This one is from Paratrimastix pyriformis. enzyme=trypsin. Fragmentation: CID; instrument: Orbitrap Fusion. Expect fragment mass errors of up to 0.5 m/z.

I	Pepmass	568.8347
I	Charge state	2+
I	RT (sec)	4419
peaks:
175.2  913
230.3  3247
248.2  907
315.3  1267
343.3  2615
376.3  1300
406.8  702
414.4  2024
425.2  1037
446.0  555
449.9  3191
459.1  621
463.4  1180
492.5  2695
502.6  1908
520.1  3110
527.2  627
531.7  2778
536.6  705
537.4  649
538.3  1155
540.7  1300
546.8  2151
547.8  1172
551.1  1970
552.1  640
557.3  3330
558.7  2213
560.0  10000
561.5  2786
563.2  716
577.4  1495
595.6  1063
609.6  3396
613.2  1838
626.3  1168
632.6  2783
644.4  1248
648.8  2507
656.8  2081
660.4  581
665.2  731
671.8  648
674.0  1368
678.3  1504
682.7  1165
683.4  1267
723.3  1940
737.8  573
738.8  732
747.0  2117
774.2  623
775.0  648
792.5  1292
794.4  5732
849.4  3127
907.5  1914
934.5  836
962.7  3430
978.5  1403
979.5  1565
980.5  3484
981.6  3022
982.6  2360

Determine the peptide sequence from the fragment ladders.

The precursor appears at m/z 568.8347 with charge 2+; its neutral mass is 1135.655 Da.

The y ions, taken from the C-terminus, build up from water plus a proton (19.018):
y1 175.2: +156.2 = R
y? 459.1: +283.9 = a gap that could be F + H, or H + M(+15.99), or Q + R
y? 723.3: +264.2 = a gap that could be T + Y
y? 794.4: +71.1 = A
Subtracting the last y ion from MH+: 342.3 = L/I with the terminal +229.16

b-ion series, N-terminus onward, starting at 1.007 (a proton):
b1 343.3: +342.3 = L/I with the terminal +229.16
b2 414.4: +71.1 = A
b3 577.4: +163.0 = Y
b4 678.3: +100.9 = T
b5 792.5: +114.2 = N
b6 849.4: +56.9 = G
b7 962.7: +113.3 = L/I
From the last b ion to the whole peptide (MH+, less water): 156.0 = R

Peptide: (+229.16)-LAYTNGLR | calculated mass: 1135.655 Da. These steps cannot tell L from I.

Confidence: 99%
Peak labels:
175.2,y1
459.1,y4
230.3,y4^2
723.3,y6
794.4,y7
343.3,b1
414.4,b2
577.4,b3
678.3,b4
792.5,b5
849.4,b6
962.7,b7
660.4,b4-18
315.3,a1
560.0,prec-18^2